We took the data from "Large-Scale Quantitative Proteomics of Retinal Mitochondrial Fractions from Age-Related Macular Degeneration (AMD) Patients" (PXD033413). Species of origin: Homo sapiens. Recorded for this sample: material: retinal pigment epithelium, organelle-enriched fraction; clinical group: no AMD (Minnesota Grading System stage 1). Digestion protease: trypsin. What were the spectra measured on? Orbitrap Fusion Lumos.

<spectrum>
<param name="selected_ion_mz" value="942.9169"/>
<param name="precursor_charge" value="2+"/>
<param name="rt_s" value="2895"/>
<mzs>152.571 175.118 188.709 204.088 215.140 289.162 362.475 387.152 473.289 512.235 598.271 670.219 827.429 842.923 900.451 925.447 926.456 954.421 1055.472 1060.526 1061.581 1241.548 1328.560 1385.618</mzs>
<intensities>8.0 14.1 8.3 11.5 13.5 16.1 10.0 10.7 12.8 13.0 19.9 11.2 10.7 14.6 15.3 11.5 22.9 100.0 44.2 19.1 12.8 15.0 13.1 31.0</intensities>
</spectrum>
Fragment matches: 175.118 is y1; 289.162 is y3; 598.271 is y6; 954.421 is y9; 1055.472 is y10; 1241.548 is y11; 1328.560 is y12; 1385.618 is y13; 215.140 is a2
Sequence: ELEGAGSWTPC(+57.02)VGHDGGR (high, 90%)
Mods: carbamidomethylation on C11
Precursor error: -1.5 ppm
Bonds covered: 8 of 17
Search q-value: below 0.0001